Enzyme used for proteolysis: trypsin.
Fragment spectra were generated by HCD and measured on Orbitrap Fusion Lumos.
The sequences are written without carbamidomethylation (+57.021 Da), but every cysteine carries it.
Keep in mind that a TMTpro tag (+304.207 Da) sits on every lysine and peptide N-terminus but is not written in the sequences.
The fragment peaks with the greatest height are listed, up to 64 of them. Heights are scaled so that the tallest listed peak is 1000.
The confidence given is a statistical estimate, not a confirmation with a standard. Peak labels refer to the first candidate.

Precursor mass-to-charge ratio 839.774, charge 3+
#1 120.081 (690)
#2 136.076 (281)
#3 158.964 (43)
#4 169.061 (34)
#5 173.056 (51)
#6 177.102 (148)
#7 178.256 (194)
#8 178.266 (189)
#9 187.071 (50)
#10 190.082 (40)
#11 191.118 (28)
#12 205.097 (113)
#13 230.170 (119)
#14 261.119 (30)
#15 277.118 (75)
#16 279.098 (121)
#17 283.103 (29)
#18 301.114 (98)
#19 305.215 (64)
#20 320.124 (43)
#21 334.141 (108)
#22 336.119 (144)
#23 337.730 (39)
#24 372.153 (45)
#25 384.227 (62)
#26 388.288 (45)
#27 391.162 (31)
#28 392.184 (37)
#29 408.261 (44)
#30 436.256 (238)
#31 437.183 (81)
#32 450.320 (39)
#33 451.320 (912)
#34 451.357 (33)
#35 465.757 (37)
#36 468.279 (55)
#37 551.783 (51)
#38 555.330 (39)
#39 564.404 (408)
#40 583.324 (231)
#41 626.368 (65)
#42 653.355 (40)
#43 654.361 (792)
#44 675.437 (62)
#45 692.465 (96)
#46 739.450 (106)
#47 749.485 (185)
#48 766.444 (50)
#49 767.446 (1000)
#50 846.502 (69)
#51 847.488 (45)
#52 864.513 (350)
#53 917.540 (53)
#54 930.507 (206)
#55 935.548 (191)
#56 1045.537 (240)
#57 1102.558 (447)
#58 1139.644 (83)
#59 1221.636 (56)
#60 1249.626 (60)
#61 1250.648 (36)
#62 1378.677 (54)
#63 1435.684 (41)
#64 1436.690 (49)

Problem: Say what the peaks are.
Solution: y1 (451.32) | y2 (564.40) | y3 (692.47) | y4 (749.49) | y5 (864.51) | y6 (935.55) | y6++ (468.28) | y8 (1139.64) | b1 (436.26) | b2 (583.32) | b3 (654.36) | b4 (767.45) | b5 (930.51) | b6 (1045.54) | b7 (1102.56) | b8 (1249.63) | b9 (1378.68) | b10 (1435.68) | y3-NH3 (675.44) | y5-NH3 (847.49) | a1 (408.26) | a2 (555.33) | a3 (626.37) | a4 (739.45) | a8 (1221.64) | internal-EG-H2O (169.06) | internal-DG (173.06) | internal-GF-CO (177.10) | internal-EG (187.07) | internal-GF (205.10) | internal-FE (277.12) | internal-YD (279.10) | internal-N[Deamidated]GQ (301.11) | internal-DGF (320.12) | internal-GFE (334.14) | internal-YDG (336.12) | internal-AN[Deamidated]GQ (372.15) | internal-GFEG (391.16) | internal-IYD (392.18) | immonium F (120.08) | immonium Y (136.08) | intact tag (305.22) | b10 isotope (1436.69)

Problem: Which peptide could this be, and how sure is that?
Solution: MFAIYDGFEGFAN[Deamidated]GQIK (0.99)